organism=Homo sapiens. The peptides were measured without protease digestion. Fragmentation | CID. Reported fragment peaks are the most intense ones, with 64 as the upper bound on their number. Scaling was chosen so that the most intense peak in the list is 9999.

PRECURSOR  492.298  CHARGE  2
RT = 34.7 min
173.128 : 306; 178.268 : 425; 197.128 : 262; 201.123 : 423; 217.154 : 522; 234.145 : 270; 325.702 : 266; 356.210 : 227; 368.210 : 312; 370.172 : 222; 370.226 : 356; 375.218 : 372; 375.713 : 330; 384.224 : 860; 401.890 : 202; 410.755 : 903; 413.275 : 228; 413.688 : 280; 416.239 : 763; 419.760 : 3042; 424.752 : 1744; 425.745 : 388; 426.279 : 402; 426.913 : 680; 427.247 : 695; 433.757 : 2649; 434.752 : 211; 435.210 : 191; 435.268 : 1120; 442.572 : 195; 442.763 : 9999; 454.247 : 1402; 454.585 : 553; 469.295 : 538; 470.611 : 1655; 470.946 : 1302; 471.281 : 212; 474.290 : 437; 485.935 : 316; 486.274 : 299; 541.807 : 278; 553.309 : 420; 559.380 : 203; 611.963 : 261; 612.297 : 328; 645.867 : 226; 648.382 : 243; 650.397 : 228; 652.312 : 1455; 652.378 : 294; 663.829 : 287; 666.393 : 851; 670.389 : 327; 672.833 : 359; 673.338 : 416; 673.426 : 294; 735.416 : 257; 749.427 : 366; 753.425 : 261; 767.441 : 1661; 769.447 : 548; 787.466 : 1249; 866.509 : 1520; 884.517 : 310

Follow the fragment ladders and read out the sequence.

The precursor appears at m/z 492.298 with charge 2+; its neutral mass is 982.581 Da.

Reading from the C-terminal end, the y series starts at water plus a proton (19.018):
y2 217.154: +198.136 = a gap consistent with V + V
y(n) 559.380: +342.226 = an unread stretch
y(n) 673.426: +114.046 = N
y(n) 787.466: +114.040 = N
y(n) 884.517: +97.051 = P
Spacing between the final y ion and MH+: 99.07 = V

Starting from a proton (1.007), the b series reads from the N-terminus:
b2 197.128: +196.121 = tentatively P + V, order unknown
b(n) 553.309: +356.181 = an unread stretch
b(n) 666.393: +113.084 = L/I
b(n) 767.441: +101.048 = T
b(n) 866.509: +99.068 = V
From the end of the b ladder to the whole peptide (MH+, less water): 99.07 = V

Given the precursor mass, the b ion at 553.309 and the y ion at 559.380 break bonds that are 128.09 apart: K

The peptide comes out as VPNNKITVV, calculated mass 982.581 Da. The steps do not tell L from I, so the letters chosen there are not shown by the ladders.

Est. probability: 99%
Assignments:
- 173.13: internal TV-CO
- 197.13: b2
- 201.12: internal TV
- 217.15: y2
- 375.22: b7-H2O²⁺
- 375.71: b7-NH3²⁺
- 384.22: b7²⁺
- 413.28: y4-H2O
- 424.75: b8-H2O²⁺
- 433.76: b8²⁺
- 442.76: y8²⁺
- 553.31: b5
- 559.38: y5
- 648.38: b6-H2O
- 666.39: b6
- 673.43: y6
- 749.43: b7-H2O
- 767.44: b7
- 787.47: y7
- 866.51: b8
- 884.52: y8